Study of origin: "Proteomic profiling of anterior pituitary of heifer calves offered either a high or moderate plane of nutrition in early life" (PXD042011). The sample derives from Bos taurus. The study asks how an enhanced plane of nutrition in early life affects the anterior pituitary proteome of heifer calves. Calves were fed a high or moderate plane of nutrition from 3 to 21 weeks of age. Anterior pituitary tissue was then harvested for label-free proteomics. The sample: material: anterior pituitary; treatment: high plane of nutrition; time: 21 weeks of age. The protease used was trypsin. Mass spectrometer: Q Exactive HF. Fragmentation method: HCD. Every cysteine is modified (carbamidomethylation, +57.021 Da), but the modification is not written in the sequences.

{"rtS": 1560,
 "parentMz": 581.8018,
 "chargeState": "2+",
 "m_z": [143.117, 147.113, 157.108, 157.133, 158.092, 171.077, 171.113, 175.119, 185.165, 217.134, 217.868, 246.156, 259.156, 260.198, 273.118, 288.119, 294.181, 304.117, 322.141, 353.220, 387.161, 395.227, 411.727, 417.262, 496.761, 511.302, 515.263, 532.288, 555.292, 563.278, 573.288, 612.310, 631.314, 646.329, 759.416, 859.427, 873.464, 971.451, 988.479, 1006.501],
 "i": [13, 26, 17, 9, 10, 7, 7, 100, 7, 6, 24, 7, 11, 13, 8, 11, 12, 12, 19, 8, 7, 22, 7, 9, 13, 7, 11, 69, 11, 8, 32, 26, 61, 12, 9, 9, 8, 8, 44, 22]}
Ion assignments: y1 +R 175.119; y5 631.314; y7 +ID 859.427; y8 +F 1006.501; b3 +RFI 417.262; b4 +D 532.288; b5 +N 646.329; b6 +L 759.416; b7 +N 873.464; b8 +D 988.479; y1-H2O 157.108; y1-NH3 158.092; y2-NH3 273.118; y3-NH3 387.161; b4-NH3 515.263; b8-NH3 971.451; precursor-NH3²⁺ 573.288
ID: RFIDNLNDR
Match probability: 0.99
Mass error: -0.0 ppm | Share of listed intensity explained: 60% | Bond coverage: 8 of 8 | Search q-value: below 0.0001 | Protein match: Collagen alpha-1(VI) chain (COL6A1, E1BI98) | Protein positions: 68-76 | Protein's organism: Bos taurus | Precursor neutral mass: 1161.589 Da | Residues the ladder does not order: none